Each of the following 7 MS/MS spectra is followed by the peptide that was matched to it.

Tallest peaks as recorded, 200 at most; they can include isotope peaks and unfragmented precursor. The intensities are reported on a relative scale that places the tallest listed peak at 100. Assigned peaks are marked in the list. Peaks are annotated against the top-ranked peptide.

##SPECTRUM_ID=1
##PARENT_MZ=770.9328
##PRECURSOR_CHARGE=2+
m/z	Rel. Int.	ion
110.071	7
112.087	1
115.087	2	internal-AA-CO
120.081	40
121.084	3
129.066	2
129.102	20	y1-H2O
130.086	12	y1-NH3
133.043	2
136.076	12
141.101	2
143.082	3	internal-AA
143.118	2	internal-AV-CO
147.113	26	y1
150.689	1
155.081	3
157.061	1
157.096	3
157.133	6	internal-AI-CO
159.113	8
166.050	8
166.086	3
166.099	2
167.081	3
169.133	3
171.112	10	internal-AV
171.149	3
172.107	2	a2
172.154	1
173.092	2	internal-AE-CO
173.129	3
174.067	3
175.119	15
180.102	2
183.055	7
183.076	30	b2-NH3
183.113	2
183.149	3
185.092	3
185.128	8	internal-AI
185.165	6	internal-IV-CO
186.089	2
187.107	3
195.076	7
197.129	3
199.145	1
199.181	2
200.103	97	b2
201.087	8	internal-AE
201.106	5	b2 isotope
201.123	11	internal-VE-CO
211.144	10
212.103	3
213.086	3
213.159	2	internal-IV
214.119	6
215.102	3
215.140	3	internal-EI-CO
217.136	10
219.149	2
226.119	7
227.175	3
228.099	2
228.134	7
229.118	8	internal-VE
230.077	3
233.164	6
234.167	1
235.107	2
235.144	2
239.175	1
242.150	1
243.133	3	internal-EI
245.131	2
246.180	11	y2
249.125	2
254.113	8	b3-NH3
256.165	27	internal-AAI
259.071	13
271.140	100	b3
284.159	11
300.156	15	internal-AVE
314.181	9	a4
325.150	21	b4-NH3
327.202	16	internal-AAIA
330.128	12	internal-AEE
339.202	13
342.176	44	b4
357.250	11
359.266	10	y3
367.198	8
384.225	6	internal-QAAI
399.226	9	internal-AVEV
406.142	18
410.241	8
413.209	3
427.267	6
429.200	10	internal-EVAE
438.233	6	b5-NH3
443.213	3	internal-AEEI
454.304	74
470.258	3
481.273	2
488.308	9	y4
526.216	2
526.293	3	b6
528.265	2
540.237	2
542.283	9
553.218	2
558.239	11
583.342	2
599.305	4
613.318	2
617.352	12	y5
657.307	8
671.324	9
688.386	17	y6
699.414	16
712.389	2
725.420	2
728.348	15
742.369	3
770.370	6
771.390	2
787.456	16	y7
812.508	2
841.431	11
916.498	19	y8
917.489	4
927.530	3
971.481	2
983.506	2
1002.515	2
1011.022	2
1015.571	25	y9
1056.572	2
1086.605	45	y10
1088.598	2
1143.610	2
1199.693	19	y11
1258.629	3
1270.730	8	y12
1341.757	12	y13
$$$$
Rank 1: AQAAIAVEVAEEIVK, secure, 99%
Mods: none; Monoisotopic mass: 1539.8508 Da

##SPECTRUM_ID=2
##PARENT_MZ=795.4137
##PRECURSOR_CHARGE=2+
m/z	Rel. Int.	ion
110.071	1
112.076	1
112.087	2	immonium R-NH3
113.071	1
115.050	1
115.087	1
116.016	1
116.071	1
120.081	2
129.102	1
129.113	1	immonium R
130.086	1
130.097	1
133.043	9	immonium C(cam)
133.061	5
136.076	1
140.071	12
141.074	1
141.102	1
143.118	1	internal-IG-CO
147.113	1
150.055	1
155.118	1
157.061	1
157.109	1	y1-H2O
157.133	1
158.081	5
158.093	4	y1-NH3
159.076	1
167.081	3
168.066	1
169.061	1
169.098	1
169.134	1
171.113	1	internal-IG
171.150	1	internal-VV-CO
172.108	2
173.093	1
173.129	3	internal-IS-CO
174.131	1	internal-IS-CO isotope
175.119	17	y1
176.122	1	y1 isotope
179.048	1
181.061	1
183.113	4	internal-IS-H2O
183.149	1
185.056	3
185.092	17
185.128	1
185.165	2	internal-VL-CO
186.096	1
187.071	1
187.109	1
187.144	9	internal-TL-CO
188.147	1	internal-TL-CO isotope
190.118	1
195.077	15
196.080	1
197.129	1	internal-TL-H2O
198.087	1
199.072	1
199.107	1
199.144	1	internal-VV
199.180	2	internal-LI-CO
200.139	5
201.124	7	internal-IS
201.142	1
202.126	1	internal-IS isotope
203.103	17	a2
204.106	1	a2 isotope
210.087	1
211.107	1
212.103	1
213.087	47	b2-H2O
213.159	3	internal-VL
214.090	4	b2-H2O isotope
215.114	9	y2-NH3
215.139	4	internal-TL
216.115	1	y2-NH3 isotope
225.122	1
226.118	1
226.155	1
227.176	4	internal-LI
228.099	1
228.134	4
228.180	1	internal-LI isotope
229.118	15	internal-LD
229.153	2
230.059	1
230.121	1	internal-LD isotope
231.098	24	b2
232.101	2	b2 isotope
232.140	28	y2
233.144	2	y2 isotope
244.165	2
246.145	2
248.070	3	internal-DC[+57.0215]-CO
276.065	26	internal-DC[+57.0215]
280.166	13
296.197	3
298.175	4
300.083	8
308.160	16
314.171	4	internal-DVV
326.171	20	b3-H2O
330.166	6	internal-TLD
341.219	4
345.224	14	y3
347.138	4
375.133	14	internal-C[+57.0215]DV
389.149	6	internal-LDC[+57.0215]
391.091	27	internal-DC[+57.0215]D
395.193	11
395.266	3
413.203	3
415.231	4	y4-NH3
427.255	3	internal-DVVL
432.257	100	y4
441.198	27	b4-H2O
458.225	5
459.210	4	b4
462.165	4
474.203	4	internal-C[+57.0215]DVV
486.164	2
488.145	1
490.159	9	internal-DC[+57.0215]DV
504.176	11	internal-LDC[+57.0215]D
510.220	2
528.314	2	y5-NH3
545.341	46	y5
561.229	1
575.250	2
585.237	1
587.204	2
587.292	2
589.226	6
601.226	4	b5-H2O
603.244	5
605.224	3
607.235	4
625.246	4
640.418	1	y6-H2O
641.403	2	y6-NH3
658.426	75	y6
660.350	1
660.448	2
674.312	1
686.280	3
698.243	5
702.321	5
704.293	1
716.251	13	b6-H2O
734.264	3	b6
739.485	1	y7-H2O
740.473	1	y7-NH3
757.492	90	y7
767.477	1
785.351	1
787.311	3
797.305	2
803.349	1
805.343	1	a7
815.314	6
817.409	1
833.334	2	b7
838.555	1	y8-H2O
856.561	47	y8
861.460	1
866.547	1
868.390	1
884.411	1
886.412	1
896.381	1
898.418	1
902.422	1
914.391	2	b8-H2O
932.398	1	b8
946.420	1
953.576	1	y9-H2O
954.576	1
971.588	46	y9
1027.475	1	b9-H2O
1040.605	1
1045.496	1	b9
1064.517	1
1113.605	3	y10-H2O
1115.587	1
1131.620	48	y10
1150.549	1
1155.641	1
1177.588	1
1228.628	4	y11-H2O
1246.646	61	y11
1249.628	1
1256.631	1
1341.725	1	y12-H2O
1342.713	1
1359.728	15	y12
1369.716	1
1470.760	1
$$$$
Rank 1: ETLDC[+57.0215]DVVLISIGR, probable, 90%; alternatively ETIDC[+57.0215]DVVLISIGR, outside chance, 10%
Mods: carbamidomethylation on C5; Monoisotopic mass: 1588.8131 Da

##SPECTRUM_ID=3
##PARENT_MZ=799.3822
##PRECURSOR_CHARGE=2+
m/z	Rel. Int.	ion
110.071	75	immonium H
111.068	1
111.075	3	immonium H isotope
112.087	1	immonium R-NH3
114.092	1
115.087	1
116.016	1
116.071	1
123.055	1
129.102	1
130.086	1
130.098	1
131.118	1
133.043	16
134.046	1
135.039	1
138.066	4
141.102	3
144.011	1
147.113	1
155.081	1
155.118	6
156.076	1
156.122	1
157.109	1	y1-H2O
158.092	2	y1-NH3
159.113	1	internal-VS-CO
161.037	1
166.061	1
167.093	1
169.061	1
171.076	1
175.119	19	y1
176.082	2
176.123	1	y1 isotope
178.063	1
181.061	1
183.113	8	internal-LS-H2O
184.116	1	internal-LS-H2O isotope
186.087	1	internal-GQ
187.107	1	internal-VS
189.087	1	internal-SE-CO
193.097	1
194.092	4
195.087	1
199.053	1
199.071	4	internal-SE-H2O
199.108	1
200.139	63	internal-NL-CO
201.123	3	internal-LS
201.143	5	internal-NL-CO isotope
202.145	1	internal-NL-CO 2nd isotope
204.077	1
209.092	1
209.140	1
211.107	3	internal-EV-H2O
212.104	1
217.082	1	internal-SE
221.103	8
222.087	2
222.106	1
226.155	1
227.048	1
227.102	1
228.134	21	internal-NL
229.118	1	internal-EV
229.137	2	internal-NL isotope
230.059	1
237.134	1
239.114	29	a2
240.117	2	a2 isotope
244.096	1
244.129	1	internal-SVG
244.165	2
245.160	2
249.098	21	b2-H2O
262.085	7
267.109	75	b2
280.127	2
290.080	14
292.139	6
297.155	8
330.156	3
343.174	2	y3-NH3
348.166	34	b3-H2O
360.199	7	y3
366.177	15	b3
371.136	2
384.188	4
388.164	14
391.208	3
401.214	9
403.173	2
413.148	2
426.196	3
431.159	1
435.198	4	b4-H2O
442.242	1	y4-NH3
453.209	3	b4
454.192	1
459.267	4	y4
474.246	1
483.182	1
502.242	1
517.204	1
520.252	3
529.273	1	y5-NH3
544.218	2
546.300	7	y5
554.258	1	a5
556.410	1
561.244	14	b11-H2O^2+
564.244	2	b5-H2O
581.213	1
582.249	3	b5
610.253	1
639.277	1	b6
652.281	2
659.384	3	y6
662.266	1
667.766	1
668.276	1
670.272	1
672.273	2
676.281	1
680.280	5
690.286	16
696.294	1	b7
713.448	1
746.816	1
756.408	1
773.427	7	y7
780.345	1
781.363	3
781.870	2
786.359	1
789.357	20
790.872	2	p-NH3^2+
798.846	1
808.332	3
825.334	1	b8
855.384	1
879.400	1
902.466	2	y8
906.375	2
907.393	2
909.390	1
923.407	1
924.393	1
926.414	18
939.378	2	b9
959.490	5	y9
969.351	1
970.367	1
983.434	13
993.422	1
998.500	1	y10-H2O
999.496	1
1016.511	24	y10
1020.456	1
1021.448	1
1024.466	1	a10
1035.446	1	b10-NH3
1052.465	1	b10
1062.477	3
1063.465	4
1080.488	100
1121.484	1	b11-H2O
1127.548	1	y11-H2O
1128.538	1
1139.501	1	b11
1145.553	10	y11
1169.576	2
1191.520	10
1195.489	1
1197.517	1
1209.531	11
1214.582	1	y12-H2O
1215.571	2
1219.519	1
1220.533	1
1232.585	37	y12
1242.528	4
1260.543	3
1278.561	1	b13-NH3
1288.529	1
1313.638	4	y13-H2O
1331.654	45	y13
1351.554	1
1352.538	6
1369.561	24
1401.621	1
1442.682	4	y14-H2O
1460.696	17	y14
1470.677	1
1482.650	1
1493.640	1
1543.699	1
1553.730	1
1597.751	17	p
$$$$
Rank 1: HEVSEGGENLSVGQR, secure, 99%
Mods: none; Monoisotopic mass: 1596.7492 Da

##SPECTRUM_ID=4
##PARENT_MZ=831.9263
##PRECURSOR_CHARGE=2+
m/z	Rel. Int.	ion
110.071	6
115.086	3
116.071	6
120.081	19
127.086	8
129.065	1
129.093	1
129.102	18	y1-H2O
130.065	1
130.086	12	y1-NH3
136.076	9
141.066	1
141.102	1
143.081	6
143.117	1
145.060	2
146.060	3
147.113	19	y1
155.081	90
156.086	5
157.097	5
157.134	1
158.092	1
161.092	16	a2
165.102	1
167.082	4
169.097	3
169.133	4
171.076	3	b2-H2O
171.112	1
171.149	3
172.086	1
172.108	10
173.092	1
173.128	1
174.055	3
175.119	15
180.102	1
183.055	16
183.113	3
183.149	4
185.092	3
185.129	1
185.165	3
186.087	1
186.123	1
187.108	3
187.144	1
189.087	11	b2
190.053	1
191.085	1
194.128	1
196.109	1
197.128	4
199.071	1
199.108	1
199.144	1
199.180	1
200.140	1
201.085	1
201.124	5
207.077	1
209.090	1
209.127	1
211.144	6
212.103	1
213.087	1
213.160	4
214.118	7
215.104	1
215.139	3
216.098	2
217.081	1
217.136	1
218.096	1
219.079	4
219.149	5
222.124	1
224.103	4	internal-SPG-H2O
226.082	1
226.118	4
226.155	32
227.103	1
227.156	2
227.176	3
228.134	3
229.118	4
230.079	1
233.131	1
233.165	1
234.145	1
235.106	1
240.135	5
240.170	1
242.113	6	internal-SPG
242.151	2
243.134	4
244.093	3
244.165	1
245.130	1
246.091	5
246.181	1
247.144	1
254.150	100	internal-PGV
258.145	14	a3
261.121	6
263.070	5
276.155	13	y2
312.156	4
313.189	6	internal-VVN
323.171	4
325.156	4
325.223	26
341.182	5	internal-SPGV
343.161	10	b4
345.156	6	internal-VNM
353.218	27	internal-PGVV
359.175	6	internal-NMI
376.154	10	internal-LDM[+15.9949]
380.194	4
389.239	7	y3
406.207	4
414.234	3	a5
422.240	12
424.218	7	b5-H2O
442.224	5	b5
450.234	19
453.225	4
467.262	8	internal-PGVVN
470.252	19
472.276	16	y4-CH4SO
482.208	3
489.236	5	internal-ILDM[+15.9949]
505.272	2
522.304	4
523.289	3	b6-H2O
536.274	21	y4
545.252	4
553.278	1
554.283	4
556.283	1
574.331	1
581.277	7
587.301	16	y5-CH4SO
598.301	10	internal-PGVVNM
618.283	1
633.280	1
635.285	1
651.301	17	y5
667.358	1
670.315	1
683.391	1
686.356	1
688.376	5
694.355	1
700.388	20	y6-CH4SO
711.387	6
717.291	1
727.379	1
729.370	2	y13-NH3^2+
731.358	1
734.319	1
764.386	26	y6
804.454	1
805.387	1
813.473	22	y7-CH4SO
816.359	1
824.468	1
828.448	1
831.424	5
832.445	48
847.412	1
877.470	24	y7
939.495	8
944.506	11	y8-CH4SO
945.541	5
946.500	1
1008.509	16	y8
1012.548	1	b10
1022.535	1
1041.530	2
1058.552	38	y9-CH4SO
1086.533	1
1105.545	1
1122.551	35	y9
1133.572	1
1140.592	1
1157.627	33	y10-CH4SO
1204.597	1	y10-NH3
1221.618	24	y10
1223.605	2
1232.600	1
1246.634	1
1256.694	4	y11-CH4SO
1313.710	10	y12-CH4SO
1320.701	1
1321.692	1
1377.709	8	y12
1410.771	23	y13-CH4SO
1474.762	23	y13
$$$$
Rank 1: TSPGVVNMILDM[+15.9949]IEK, secure, 99%
Mods: oxidation on M12; Monoisotopic mass: 1661.8368 Da

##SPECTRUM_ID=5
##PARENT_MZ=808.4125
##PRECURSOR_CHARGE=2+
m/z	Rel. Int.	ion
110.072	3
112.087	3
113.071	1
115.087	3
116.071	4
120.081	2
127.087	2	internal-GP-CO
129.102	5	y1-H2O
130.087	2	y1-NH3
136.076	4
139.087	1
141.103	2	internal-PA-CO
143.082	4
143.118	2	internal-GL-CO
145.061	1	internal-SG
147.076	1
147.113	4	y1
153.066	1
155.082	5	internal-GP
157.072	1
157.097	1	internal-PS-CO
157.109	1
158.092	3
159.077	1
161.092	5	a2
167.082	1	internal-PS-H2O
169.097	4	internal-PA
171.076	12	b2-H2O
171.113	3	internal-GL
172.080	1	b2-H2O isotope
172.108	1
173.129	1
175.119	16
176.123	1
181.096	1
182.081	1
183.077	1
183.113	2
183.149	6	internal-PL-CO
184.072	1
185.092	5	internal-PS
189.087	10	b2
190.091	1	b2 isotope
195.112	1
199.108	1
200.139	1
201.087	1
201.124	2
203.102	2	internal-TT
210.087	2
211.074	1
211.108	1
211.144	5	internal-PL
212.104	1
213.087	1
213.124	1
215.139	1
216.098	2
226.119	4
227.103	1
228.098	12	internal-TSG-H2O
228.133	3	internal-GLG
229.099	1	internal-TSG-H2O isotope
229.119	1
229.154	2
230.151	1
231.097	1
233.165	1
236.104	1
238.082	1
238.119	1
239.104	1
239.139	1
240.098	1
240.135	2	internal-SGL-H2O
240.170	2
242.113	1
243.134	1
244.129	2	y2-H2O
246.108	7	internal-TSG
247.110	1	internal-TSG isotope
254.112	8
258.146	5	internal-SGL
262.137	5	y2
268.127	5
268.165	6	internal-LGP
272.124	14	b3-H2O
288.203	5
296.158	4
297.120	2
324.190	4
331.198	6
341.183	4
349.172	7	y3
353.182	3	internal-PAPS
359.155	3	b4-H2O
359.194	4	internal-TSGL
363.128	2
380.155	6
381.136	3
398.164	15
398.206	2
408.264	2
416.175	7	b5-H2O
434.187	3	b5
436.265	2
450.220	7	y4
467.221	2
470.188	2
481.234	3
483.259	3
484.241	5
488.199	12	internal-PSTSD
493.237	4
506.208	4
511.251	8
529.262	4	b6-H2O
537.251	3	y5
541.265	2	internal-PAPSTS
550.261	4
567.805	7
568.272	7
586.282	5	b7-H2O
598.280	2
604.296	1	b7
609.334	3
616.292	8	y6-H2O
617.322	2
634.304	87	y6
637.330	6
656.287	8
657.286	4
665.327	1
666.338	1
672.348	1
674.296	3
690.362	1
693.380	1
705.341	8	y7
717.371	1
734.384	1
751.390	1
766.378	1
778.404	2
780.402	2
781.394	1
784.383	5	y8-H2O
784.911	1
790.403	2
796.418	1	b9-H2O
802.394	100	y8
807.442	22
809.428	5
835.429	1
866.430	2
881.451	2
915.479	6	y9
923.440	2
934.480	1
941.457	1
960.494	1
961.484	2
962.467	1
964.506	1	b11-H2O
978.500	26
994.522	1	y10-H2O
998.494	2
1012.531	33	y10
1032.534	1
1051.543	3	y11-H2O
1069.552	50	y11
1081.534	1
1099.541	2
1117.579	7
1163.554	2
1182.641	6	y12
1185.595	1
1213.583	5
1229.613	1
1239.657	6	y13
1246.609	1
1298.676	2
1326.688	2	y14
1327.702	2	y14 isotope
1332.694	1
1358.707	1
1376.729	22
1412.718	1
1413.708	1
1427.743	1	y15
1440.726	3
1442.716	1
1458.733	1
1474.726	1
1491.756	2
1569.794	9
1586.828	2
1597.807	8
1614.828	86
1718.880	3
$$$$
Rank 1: STTSGLGPLPAPSTSDK, secure, 99%
Mods: none; Monoisotopic mass: 1614.8101 Da

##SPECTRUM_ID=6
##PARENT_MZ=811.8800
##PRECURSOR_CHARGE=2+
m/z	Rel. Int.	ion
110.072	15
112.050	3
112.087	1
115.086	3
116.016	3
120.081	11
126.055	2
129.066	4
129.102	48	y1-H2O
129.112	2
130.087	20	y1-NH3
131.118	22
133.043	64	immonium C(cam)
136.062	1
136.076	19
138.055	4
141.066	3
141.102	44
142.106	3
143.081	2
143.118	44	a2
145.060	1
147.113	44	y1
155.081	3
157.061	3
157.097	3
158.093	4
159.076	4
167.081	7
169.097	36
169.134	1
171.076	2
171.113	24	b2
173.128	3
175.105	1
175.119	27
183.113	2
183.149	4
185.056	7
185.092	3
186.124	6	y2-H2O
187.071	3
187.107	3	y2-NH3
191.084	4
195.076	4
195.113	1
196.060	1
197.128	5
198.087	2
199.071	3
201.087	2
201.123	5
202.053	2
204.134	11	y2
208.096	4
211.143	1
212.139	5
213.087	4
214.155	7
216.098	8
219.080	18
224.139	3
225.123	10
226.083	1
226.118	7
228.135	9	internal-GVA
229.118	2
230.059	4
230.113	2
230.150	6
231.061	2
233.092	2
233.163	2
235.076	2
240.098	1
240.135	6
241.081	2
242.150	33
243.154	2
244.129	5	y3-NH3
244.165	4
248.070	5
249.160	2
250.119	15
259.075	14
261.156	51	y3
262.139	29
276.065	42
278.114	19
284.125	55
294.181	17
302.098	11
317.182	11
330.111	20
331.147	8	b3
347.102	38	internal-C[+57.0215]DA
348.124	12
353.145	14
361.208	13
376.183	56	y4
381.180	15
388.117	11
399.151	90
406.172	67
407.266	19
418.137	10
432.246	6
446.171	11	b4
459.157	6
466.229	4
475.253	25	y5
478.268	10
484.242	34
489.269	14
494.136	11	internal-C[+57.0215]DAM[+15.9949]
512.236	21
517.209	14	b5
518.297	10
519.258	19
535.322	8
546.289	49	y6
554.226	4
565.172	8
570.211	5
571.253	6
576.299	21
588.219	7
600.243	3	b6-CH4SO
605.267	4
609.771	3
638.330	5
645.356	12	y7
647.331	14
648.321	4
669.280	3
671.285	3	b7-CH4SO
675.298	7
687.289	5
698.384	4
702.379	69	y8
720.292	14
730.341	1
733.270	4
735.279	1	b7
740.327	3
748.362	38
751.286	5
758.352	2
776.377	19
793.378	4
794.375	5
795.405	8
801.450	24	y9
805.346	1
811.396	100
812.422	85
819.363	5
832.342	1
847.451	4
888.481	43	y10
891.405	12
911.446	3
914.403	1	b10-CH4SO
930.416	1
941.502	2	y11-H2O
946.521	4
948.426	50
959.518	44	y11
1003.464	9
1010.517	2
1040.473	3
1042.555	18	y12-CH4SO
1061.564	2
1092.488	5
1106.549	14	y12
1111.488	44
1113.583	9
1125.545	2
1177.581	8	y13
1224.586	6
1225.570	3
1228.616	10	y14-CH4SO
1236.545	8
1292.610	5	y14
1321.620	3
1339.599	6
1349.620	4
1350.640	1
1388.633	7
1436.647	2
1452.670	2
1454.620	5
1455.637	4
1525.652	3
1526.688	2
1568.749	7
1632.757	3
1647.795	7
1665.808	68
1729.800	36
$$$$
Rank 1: AVC[+57.0215]DAM[+15.9949]ASVGVAVDGGK, secure, 99%
Mods: carbamidomethylation on C3 and oxidation on M6; Monoisotopic mass: 1621.7440 Da

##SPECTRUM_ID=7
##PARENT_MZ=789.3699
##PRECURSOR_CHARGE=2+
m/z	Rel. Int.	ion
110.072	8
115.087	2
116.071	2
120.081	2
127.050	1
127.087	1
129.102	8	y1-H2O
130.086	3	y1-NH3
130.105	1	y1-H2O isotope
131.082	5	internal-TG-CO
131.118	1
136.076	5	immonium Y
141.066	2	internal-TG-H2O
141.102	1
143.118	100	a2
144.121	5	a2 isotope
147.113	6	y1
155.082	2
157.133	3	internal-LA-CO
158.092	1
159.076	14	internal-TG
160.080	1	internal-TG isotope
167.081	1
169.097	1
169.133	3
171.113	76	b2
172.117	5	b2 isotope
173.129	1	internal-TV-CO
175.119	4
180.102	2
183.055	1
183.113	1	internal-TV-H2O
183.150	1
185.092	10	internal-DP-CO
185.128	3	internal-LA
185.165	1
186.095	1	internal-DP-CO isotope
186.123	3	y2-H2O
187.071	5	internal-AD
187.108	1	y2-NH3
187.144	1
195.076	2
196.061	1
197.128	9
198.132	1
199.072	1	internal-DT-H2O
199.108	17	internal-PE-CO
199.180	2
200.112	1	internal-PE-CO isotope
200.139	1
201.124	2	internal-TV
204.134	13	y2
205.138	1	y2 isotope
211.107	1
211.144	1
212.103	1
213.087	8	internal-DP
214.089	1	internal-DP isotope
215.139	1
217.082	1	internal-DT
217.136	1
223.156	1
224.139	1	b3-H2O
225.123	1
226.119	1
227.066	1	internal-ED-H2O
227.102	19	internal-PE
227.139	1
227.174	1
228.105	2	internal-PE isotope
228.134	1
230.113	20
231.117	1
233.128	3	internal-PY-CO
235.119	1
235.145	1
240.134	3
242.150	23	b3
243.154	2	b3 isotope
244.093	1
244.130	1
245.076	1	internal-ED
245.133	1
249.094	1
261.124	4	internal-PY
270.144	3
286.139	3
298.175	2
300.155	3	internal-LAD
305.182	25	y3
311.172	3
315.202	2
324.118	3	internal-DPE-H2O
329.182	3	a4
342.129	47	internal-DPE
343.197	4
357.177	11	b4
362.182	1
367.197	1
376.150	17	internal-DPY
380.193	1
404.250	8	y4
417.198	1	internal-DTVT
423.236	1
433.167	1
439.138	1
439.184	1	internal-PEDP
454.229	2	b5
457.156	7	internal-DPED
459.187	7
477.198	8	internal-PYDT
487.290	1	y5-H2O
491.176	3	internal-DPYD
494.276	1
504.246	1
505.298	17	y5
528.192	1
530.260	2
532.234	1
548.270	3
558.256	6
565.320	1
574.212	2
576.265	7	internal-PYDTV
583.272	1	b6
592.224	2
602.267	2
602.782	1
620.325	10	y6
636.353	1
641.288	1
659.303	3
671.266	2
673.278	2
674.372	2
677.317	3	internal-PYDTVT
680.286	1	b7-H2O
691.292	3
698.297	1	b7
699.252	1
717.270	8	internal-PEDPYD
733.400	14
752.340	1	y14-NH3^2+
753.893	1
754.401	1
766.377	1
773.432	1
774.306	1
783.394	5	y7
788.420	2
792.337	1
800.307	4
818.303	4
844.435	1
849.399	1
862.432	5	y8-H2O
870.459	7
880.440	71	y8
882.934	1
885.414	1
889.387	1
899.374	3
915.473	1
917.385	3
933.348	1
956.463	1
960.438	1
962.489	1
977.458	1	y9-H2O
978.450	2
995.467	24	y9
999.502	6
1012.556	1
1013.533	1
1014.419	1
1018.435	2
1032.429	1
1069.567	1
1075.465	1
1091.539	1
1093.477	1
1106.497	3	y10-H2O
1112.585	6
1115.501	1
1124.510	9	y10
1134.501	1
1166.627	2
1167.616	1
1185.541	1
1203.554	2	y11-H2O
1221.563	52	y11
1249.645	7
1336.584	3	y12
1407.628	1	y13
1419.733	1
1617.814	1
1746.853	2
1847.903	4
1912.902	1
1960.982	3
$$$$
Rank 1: GLADPEDPYDTVTGK, secure, 99%
Mods: none; Monoisotopic mass: 1576.7257 Da

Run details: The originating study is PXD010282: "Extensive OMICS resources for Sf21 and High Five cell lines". Species listed for the study: Spodoptera frugiperda and Trichoplusia ni. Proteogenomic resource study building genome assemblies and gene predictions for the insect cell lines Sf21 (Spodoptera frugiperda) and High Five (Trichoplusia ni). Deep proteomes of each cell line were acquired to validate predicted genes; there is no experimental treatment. The proteins had been digested by trypsin. Peaks come from MaxQuant's processed lists, in which most multiply charged fragments are given as 1+.